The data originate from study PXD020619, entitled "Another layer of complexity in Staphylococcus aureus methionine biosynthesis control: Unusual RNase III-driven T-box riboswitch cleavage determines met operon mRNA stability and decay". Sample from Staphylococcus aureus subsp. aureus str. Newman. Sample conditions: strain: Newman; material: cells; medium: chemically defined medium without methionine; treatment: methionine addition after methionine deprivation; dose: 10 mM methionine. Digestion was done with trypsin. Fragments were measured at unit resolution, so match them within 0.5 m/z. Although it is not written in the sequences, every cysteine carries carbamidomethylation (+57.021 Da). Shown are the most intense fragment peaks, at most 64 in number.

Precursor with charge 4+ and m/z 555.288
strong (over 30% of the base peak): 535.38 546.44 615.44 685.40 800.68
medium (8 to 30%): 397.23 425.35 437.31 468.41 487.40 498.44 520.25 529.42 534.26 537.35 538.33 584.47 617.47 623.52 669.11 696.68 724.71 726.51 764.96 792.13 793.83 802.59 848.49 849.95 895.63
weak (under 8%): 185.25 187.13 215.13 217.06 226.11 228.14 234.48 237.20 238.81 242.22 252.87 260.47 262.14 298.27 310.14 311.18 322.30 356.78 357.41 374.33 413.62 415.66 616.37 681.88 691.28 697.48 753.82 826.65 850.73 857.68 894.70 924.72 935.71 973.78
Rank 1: R(+10)STIFPNFIGHTFAVYDGR(+10) - 99%
Chemical formula: C90[13C]12H148N20[15N]8O27
Theoretical neutral mass: 2217.1234 Da
Bonds covered: 10 of 18
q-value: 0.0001
Source protein: Small ribosomal subunit protein uS19 (rpsS, A6QJ88)
Residues: 37-55
Protein's organism: Staphylococcus aureus
Fragment matches:
b5+ 615.44
b14++ 800.68
y9++ 538.33
y11++ 623.52
y4+ 520.25
y14++ 802.59
y9-H2O++ or y14-H2O+++ 529.42
b15++ 849.95
b14+++ 534.26
y15+++ 584.47
b4+ 468.41
b8++ 487.40
b13++ 764.96
y13++ 753.82
b5+ isotope 616.37
b6++ 356.78
b7+ 826.65
y2+ 242.22